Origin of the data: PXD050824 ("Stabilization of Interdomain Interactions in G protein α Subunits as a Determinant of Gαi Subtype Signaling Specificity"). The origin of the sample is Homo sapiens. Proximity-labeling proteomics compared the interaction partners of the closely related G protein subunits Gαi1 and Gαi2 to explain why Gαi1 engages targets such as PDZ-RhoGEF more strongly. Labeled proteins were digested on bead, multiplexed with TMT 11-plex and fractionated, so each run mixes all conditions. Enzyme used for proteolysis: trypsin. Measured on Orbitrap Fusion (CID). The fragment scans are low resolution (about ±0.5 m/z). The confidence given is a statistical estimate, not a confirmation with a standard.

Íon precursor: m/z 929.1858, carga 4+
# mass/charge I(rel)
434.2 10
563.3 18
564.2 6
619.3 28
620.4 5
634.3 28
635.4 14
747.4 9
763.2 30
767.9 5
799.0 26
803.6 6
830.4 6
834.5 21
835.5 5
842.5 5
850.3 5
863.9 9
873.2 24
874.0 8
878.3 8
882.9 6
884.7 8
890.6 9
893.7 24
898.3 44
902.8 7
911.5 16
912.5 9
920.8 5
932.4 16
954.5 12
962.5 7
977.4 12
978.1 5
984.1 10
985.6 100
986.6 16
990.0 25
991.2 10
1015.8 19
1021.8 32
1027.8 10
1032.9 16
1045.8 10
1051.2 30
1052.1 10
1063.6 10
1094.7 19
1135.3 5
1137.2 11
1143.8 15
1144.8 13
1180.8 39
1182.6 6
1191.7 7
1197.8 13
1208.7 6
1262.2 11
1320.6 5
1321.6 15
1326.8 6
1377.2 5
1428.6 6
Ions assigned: none
Sequences that fit: unknown